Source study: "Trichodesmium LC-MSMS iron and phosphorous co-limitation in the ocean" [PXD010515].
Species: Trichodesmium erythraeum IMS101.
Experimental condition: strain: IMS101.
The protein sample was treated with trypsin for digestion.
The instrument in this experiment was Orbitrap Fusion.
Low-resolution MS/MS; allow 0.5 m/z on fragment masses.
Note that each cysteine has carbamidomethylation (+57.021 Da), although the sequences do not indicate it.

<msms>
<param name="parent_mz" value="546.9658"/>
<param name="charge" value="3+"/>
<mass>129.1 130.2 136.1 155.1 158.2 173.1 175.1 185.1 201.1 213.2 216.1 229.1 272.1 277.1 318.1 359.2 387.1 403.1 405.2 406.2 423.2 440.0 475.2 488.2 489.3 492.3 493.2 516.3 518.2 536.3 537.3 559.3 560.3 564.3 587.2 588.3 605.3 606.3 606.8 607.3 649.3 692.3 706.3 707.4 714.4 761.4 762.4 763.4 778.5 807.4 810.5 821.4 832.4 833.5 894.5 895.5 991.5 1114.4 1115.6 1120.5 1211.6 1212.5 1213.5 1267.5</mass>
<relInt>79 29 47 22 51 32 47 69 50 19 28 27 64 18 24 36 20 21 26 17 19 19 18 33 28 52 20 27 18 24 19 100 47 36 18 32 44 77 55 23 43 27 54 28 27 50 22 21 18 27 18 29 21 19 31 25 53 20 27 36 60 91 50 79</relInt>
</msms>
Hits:
  IVSKPGYSTFAEALR - 0.99
PTMs: none
Calculated mass: 1637.8777 Da
Precursor error: -1.3 ppm
Source protein: Glycosyl transferase (Tery_4455, Q10WD2)
Neutral mass: 1637.876 Da
Residues the ladder does not order: I1-V2, S3-K4, G6-Y7, A13-L14
Assigned peaks: 559.3 y5, 606.3 y11(2+), 185.1 a2, 272.1 a3, 1211.6 y11, 706.3 y6, 136.1 Imm-Y, 560.3 y5 isotope, 175.1 y1, 564.3 b6-H2O, 359.2 y3, 488.2 y4, 894.5 y8, 707.4 y6 isotope, 807.4 y7, 714.4 y13(2+), 832.4 b8, 1114.4 y10, 213.2 b2